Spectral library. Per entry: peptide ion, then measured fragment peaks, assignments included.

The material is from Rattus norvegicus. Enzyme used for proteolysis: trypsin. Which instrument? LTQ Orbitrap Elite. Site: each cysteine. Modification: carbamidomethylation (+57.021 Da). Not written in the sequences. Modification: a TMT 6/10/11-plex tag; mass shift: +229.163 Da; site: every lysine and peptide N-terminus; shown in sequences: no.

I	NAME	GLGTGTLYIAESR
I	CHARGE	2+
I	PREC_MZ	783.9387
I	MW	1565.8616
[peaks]
1) 110.071 (9)
2) 112.087 (7) (imm R-17)
3) 136.076 (31) (imm Y)
4) 158.092 (13) (y1-17)
5) 173.150 (7)
6) 175.119 (28) (y1)
7) 188.160 (9)
8) 226.118 (10)
9) 230.170 (91) (whole tag)
10) 245.124 (11) (y2-17)
11) 248.181 (9)
12) 255.145 (14)
13) 262.151 (57) (y2)
14) 272.172 (9)
15) 273.212 (13)
16) 287.192 (27) (b1)
17) 345.197 (72)
18) 359.214 (9)
19) 372.280 (14) (a2)
20) 376.276 (15)
21) 400.277 (13) (b2)
22) 429.091 (6)
23) 444.302 (16)
24) 444.617 (100)
25) 457.300 (8) (b3)
26) 460.250 (6)
27) 462.233 (7) (y4)
28) 480.265 (30)
29) 508.260 (88)
30) 562.249 (28)
31) 596.351 (15)
32) 600.361 (9)
33) 609.329 (7)
34) 627.334 (49)
35) 655.328 (87)
36) 661.323 (10)
37) 698.409 (6) (b6-18)
38) 716.412 (17) (b6)
39) 717.427 (8)
40) 719.434 (7)
41) 756.376 (49)
42) 760.383 (21)
43) 762.438 (9)
44) 774.933 (16) (precursor-18^2)
45) 775.446 (10)
46) 808.512 (6)
47) 829.499 (29) (b7)
48) 859.454 (28)
49) 860.472 (7)
50) 907.582 (7)
51) 964.589 (6)
52) 972.536 (19)
53) 992.562 (25) (b8)
54) 993.581 (11)
55) 1006.640 (15)
56) 1007.660 (9)
57) 1009.550 (7)
58) 1167.625 (12)
59) 1281.730 (7)
60) 1338.745 (9)
61) 1408.781 (17)
62) 1409.781 (40)
63) 1410.753 (51)
64) 1411.792 (45)
END
Estimated probability: 99%

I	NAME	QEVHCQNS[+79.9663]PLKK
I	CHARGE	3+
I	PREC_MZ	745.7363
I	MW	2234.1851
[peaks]
1) 110.071 (11) (imm H)
2) 155.126 (3)
3) 156.123 (4)
4) 173.149 (4)
5) 175.119 (5)
6) 176.159 (6)
7) 230.170 (54) (whole tag)
8) 248.181 (5)
9) 330.233 (5) (a1)
10) 358.229 (14) (b1)
11) 367.271 (5) (y2^2)
12) 376.276 (18) (y1)
13) 442.218 (3) (b5^2)
14) 445.635 (7)
15) 445.811 (4)
16) 459.277 (7) (a2)
17) 471.836 (4)
18) 472.339 (69) (y4^2)
19) 487.271 (27) (b2)
20) 506.849 (8) (y5-98^2)
21) 555.309 (12)
22) 558.346 (4) (a3)
23) 563.268 (5) (b7^2)
24) 563.871 (4) (y6-98^2)
25) 586.340 (26) (b3)
26) 597.780 (5) (b8-98^2)
27) 598.279 (5) (b8-98^2+i)
28) 695.404 (4) (a4)
29) 696.383 (16)
30) 703.747 (3)
31) 705.390 (13) (b4-18)
32) 707.073 (7)
33) 707.404 (18)
34) 712.368 (4)
35) 712.747 (10)
36) 713.077 (100) (precursor-98^3)
37) 718.749 (7)
38) 719.080 (59)
39) 720.659 (4)
40) 723.398 (16) (b4)
41) 733.535 (7) (y2)
42) 776.450 (7) (y9-98^2)
43) 785.452 (4)
44) 785.545 (4)
45) 786.543 (7)
46) 788.552 (7)
47) 825.976 (4) (y10-98^2)
48) 837.459 (12)
49) 881.483 (4) (b11-98^2)
50) 883.428 (4) (b5)
51) 890.492 (9) (y11-98^2)
52) 899.501 (4)
53) 943.670 (15) (y4)
54) 954.527 (4)
55) 981.541 (5)
56) 982.036 (9)
57) 990.050 (12)
58) 990.550 (25)
59) 999.055 (6)
60) 999.555 (12)
61) 1011.488 (6) (b6)
62) 1012.686 (5) (y5-98)
63) 1125.528 (7) (b7)
64) 1194.552 (19) (b8-98)
END
Estimated probability: 99%